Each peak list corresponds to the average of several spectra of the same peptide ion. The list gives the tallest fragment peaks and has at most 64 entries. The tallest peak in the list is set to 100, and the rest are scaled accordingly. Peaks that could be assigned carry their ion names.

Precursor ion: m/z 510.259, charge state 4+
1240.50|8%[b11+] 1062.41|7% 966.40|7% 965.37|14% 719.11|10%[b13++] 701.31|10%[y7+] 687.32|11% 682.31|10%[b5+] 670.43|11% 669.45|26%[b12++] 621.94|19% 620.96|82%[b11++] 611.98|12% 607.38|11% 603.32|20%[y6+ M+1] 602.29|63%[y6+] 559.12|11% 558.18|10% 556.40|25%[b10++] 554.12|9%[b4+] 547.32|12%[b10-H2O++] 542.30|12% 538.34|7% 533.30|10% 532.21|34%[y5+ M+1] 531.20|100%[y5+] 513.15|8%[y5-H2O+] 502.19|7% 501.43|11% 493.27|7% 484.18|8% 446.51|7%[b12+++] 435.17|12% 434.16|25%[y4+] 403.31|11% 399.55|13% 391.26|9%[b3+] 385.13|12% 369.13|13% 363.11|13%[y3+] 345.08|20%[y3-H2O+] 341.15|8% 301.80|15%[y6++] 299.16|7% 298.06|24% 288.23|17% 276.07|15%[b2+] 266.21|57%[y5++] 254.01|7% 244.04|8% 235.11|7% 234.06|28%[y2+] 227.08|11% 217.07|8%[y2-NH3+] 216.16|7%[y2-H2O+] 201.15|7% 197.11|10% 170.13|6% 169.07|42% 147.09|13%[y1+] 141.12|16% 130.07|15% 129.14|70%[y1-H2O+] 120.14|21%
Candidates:
1. FKDYKPSSSAEPVAPAESK (confidence 0.99)
Matched intensity: 61%

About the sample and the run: Organism(s): Zea mays. The experiment used HCD for fragmentation. MS2 resolution: low (0.5 m/z tolerance).